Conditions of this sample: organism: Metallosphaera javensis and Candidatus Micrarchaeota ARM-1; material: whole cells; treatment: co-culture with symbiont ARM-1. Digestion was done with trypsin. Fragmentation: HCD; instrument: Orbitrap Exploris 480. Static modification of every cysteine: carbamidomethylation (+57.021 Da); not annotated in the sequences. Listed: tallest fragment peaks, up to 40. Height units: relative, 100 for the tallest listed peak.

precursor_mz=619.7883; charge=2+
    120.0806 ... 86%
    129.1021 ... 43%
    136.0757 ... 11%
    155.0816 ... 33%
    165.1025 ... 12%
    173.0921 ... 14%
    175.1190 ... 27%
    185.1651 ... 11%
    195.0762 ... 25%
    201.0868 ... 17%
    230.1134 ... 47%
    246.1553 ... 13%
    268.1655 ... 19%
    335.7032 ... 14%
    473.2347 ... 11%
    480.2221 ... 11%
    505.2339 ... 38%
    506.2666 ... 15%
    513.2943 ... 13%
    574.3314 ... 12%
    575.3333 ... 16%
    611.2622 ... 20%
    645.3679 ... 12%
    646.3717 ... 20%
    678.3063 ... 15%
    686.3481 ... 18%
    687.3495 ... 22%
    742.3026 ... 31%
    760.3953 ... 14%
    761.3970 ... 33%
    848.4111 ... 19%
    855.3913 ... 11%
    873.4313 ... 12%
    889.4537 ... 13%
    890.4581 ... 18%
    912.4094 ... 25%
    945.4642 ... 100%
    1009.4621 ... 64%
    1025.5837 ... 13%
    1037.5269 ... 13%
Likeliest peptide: TQPGLMMSM(+15.99)AR
P(correct): 95%
Molecular formula: C49H87N15O16S3
Calculated mass: 1237.5617 Da
Cleavages seen: 8 of 10
Order not shown by the fragments: T1-Q2, S8-M9
Assigned peaks:
    120.0806 ... 86% [none]
    129.1021 ... 43% [none]
    136.0757 ... 11% [none]
    155.0816 ... 33% [none]
    165.1025 ... 12% [none]
    173.0921 ... 14% [none]
    175.1190 ... 27% [y1]
    185.1651 ... 11% [none]
    195.0762 ... 25% [none]
    201.0868 ... 17% [none]
    230.1134 ... 47% [b2]
    246.1553 ... 13% [y2]
    268.1655 ... 19% [int. PGL]
    335.7032 ... 14% [none]
    473.2347 ... 11% [y9-CH4SO^2]
    480.2221 ... 11% [y4]
    505.2339 ... 38% [y9^2]
    506.2666 ... 15% [none]
    513.2943 ... 13% [none]
    574.3314 ... 12% [none]
    575.3333 ... 16% [none]
    611.2622 ... 20% [y5]
    645.3679 ... 12% [none]
    646.3717 ... 20% [none]
    678.3063 ... 15% [y6-CH4SO]
    686.3481 ... 18% [none]
    687.3495 ... 22% [none]
    742.3026 ... 31% [y6]
    760.3953 ... 14% [none]
    761.3970 ... 33% [none]
    848.4111 ... 19% [y8-CH4SO]
    855.3913 ... 11% [y7]
    873.4313 ... 12% [none]
    889.4537 ... 13% [none]
    890.4581 ... 18% [none]
    912.4094 ... 25% [y8]
    945.4642 ... 100% [y9-CH4SO]
    1009.4621 ... 64% [y9]
    1025.5837 ... 13% [none]
    1037.5269 ... 13% [none]